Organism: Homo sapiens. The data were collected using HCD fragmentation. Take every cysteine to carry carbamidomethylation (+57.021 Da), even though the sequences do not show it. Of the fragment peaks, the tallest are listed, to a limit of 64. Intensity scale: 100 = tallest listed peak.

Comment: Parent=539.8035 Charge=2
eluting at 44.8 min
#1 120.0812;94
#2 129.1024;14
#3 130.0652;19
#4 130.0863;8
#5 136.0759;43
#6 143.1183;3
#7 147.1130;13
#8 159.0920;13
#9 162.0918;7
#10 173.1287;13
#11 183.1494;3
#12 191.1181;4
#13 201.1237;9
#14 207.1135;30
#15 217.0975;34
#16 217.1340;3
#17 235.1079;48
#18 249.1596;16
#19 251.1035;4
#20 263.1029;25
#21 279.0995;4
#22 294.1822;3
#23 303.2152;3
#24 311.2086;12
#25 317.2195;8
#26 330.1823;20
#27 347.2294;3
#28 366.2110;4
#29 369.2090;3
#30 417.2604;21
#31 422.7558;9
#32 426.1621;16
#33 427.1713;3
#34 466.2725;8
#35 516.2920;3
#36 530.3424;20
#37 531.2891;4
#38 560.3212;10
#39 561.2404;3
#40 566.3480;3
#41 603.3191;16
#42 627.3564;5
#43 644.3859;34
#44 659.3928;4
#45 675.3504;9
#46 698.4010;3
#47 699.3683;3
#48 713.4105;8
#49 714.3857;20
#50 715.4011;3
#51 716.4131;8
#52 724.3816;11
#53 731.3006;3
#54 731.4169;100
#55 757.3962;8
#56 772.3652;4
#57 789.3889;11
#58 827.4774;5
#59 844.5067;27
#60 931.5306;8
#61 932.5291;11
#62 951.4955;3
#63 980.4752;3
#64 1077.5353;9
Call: FSISNINRK (confident, 99%)
Mods: none
Molecular formula: C47H79N15O14
Intensity explained: 63%
Bond coverage: 8 of 8
Protein match: Thrombospondin-2 (THBS2, P35442)
Residues: 30-38
Organism: Homo sapiens
Observed mass: 1077.592 Da
Fragment assignments: 731.4169 -> y6 | 120.0812 -> imm(F) | 235.1079 -> b2 | 217.0975 -> b2-H2O | 644.3859 -> y5 | 207.1135 -> a2 | 844.5067 -> y7 | 417.2604 -> y3 | 530.3424 -> y4 | 330.1823 -> b3-H2O | 714.3857 -> y6-NH3 | 129.1024 -> y1-H2O | 173.1287 -> internal-SI-CO | 147.1130 -> y1 | 422.7558 -> y7²⁺ | 201.1237 -> internal-SI | 931.5306 -> y8 | 130.0863 -> y1-NH3 | 466.2725 -> y8²⁺ | 713.4105 -> y6-H2O | 827.4774 -> y7-NH3 | 627.3564 -> y5-NH3 | 531.2891 -> parent-NH3²⁺ | 366.2110 -> y6²⁺ | 303.2152 -> y2